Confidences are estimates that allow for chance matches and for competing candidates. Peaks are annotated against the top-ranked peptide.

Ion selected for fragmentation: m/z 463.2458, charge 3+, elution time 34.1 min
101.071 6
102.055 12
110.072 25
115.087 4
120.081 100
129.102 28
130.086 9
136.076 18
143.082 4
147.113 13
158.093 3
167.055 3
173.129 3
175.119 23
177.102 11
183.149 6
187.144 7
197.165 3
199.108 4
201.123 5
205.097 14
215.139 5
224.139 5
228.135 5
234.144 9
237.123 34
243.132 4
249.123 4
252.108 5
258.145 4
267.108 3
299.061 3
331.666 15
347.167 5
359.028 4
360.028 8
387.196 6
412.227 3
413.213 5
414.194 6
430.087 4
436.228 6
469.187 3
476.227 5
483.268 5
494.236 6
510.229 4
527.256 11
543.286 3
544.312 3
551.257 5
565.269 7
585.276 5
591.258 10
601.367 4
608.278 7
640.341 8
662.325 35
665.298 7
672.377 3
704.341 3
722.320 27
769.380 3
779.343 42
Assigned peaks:
147.113 → y1 +K
413.213 → y3 +HE
527.256 → y4 +N
640.341 → y5 +L
769.380 → y6 +E
129.102 → y1-H2O
130.086 → y1-NH3
258.145 → y2-H2O
510.229 → y4-NH3
494.236 → int ELNH
102.055 → E immonium
110.072 → H immonium
120.081 → F immonium
Leading candidate: KLEFTELNHEK
P(correct): 0.99
Modifications: none | Formula: C62H98N16O20 | Calculated monoisotopic mass: 1386.7143 Da | Precursor error: +0.9 ppm | Share of listed intensity explained: 35% | Cleavages seen: 5 of 10 | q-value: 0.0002 | Order taken from the database: K1-T5, H9-E10

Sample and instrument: The sample comes from Drosophila melanogaster. Peptides were produced with trypsin as the protease. Fragmentation by HCD; spectra measured on Q Exactive.